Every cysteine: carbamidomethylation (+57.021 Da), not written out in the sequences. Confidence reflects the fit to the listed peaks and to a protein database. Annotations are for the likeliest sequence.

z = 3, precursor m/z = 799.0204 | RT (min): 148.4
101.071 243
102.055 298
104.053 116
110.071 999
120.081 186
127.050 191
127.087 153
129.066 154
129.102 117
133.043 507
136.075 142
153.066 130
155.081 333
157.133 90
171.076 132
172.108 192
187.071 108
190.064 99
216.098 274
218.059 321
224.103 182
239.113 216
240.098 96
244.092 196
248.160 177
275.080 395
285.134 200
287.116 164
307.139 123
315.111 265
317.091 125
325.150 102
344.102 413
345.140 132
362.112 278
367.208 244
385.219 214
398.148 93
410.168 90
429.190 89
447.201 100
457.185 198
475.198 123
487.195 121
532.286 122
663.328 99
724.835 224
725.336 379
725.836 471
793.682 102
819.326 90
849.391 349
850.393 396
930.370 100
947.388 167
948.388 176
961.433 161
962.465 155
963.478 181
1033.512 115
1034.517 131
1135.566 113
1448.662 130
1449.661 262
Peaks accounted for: 248.160 y2, 385.219 y3, 532.286 y4, 663.328 y5, 849.391 y7, 1033.512 y9, 1448.662 y13, 724.835 y13^2+, 218.059 b2, 275.080 b3, 362.112 b4, 475.198 b5, 819.326 b8, 947.388 b9, 129.102 y1-H2O, 367.208 y3-H2O, 344.102 b4-H2O, 457.185 b5-H2O, 133.043 a1, 190.064 a2, 447.201 a5, 127.087 PG-CO internal, 155.081 PG internal, 187.071 GE internal, 216.098 TN internal, 239.113 HT internal, 244.092 NE internal, 285.134 FH internal, 315.111 PGC internal, 345.140 TNE internal, 487.195 PGCTA internal, 101.071 Imm-Q, 102.055 Imm-E, 104.053 Imm-M, 110.071 Imm-H, 120.081 Imm-F, 725.336 y13^2+ iso1, 725.836 y13^2+ iso2, 948.388 b9 iso1, 1034.517 y9 iso1
Rank 1: CGGSITNEQPGCTAIGEMFHTK - confident
Chemical formula: C98H155N29O35S3
From protein: BMA-ZYX-1 (Bma-zyx-1, A0A7I4KHH8)
Position in protein: 18-39
Organism: Brugia malayi
Residues the ladder does not order: C1-G2, T6-E8, P10-T13, A14-I15, G16-E17, T21-K22

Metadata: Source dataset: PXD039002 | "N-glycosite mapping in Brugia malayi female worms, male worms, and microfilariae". The sample material stems from Brugia malayi. Sample conditions: material: whole worms; time: adult male; treatment: PNGase F deglycosylation in 18O water; extract: total tryptic peptides (no enrichment). Digestion of the proteins employed trypsin. Data acquired on Q Exactive.